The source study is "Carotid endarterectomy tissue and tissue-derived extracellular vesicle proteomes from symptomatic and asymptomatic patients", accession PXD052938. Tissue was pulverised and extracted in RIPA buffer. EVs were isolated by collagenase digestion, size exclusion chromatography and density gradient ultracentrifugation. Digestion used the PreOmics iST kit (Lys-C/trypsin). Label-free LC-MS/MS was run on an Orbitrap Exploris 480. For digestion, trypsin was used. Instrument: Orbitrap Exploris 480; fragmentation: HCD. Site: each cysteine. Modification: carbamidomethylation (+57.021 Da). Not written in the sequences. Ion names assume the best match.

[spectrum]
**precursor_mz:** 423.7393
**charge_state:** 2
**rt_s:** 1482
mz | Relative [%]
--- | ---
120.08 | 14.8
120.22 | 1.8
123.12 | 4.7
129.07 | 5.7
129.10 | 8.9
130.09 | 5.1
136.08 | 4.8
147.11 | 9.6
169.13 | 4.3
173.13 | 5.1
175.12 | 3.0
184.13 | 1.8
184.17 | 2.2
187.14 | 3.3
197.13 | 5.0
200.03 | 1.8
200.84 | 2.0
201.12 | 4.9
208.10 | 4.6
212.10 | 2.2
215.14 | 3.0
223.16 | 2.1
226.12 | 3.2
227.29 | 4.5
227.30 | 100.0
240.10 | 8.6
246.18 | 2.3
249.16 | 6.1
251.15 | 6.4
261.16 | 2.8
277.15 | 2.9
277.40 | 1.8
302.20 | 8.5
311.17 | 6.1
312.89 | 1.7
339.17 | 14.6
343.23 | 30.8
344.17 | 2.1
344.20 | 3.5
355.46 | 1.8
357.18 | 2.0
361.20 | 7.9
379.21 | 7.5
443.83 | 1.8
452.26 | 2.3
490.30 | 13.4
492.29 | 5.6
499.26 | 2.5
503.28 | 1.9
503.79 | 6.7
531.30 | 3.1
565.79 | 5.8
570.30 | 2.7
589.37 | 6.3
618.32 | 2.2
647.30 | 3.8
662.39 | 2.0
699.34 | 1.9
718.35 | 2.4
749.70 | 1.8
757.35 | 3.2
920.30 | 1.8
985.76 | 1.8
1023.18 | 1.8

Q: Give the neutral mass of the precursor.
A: 845.464 Da; that is (m/z − 1.00728) times 2.

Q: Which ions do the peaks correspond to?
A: 147.11 y1+ +K; 246.18 y2+ +V; 343.23 y3+ +P; 490.30 y4+ +F; 589.37 y5+ +V; 357.18 b3+ +EQV; 129.10 y1-H2O+; 130.09 y1-NH3+; 240.10 b2-H2O+; 339.17 b3-H2O+; 344.20 int. VFP; 120.08 immonium F

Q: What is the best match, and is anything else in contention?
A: EQVFPVK - 98%

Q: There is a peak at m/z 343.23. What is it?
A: The signal at m/z 343.23 is annotated y3+: the last 3 residues (PVK), charge 1+.

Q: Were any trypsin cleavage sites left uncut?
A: Missed cleavages: none.